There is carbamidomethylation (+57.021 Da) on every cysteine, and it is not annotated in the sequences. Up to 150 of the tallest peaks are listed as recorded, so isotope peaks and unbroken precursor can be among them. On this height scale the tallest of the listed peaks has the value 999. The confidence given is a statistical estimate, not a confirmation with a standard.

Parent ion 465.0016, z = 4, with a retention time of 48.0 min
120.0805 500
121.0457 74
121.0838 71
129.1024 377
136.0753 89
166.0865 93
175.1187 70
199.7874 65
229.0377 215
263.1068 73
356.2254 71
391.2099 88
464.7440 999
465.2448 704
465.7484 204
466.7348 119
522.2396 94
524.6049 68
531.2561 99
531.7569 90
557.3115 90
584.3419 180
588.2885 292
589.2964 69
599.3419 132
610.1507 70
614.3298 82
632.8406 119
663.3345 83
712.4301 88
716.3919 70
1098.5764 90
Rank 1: KQVIDVLETDKHFRE
Est. probability: 90%
Elemental formula: C82H133N23O26 | Theoretical neutral mass: 1855.9792 Da | Error: -1.0 ppm | Bonds covered: 6 of 14 | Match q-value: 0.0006 | Taxon: Homo sapiens | Observed mass: 1855.977 Da | Order taken from the database: K1-V3, I4-D5, V6-L7, T9-D10, H12-E15
Fragment matches:
| m/z | ion |
|---|---|
| 120.0805 | b2-H2O^2+ |
| 356.2254 | b3 |
| 466.7348 | y7^2+ |
| 531.2561 | y8^2+ |
| 531.7569 | y8^2+ isotope |
| 584.3419 | b5 |
| 588.2885 | y4 |
| 589.2964 | y4 isotope |
| 716.3919 | y5 |

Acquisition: Source organism: Homo sapiens. Sample details: material: frontal cortex; clinical group: Alzheimer's disease. The enzyme used for digestion was Lys-N. Precursors were fragmented using HCD; instrument: Orbitrap Eclipse.